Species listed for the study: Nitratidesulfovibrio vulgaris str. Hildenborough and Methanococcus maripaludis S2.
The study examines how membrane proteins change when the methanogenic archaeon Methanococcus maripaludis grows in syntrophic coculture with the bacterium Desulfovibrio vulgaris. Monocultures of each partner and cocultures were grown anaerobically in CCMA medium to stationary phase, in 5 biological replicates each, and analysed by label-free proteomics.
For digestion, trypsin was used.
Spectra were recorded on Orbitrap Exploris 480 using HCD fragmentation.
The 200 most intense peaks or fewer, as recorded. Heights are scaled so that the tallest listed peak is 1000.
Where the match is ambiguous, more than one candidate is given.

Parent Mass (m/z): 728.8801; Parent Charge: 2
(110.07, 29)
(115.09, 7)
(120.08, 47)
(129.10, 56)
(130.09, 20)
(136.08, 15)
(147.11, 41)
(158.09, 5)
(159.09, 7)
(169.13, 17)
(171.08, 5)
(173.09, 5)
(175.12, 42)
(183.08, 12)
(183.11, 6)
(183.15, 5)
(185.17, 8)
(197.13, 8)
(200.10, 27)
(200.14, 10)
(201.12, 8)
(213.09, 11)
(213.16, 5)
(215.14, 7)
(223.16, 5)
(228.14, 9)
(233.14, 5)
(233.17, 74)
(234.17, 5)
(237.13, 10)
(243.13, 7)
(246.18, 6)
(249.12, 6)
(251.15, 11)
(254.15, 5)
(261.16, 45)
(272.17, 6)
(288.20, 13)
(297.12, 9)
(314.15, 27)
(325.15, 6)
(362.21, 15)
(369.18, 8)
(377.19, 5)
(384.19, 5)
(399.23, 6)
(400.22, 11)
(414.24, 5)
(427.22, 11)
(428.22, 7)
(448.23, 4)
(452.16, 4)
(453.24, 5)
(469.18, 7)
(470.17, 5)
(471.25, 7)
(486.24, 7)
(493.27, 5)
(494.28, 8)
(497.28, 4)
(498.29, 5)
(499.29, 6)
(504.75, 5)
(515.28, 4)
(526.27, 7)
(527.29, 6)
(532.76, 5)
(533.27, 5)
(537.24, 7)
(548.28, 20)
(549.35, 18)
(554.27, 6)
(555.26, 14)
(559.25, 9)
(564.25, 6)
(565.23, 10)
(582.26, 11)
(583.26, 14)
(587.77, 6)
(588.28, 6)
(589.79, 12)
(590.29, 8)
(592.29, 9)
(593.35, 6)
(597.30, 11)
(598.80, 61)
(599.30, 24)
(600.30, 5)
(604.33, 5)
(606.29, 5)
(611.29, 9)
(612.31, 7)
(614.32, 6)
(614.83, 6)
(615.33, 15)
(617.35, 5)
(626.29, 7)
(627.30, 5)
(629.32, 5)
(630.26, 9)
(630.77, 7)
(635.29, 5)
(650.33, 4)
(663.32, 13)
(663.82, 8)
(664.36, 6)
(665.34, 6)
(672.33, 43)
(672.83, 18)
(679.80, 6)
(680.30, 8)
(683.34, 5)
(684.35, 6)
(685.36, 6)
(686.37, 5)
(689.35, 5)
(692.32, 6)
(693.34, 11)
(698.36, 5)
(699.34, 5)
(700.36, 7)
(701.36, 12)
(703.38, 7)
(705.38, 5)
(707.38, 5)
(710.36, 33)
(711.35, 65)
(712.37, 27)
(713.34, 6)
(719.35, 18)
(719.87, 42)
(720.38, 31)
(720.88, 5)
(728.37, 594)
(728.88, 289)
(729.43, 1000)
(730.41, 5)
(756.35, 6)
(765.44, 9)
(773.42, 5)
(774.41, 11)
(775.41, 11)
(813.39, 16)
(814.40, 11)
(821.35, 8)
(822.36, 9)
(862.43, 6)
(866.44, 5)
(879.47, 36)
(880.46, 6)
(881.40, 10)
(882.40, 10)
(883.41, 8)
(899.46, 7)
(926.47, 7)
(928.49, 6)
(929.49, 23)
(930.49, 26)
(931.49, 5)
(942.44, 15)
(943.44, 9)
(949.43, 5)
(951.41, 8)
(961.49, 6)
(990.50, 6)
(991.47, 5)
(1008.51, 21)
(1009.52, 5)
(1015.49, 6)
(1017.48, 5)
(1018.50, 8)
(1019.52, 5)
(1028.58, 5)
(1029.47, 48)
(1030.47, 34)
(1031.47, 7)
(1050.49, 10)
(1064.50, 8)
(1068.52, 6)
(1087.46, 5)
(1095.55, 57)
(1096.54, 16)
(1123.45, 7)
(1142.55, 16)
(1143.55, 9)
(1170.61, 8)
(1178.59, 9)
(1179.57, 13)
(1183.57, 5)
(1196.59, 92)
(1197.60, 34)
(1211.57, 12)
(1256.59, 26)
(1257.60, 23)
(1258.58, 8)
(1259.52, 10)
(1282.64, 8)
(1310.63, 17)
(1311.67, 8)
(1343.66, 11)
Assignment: LFTSENTDRFVK
How sure: 99%
Calculated monoisotopic mass: 1455.7358 Da
Intensity explained: 28%
Cleavages seen: 10 of 11
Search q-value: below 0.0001
Order not shown by the fragments: T7-D8
Assigned peaks: 120.08 (immonium F), 129.10 (y1-H2O), 130.09 (y1-NH3), 147.11 (y1), 233.17 (a2), 234.17 (a2 M+1), 246.18 (y2), 249.12 (FT internal), 261.16 (b2), 362.21 (b3), 504.75 (y8++), 532.76 (b9++), 548.28 (y9++), 549.35 (y4), 589.79 (y10-H2O++), 590.29 (y10-H2O++ M+1), 598.80 (y10++), 599.30 (y10++ M+1), 606.29 (b10++), 663.32 (y11-H2O++), 672.33 (y11++), 692.32 (b6), 719.87 (parent-H2O++), 720.38 (parent-H2O++ M+1), 720.88 (parent-H2O++ M+2), 728.88 (parent++), 879.47 (y7), 990.50 (y8-H2O), 1008.51 (y8), 1064.50 (b9), 1095.55 (y9), 1178.59 (y10-H2O), 1179.57 (y10-NH3), 1183.57 (a10), 1196.59 (y10), 1197.60 (y10 M+1), 1211.57 (b10), 1310.63 (b11), 1343.66 (y11)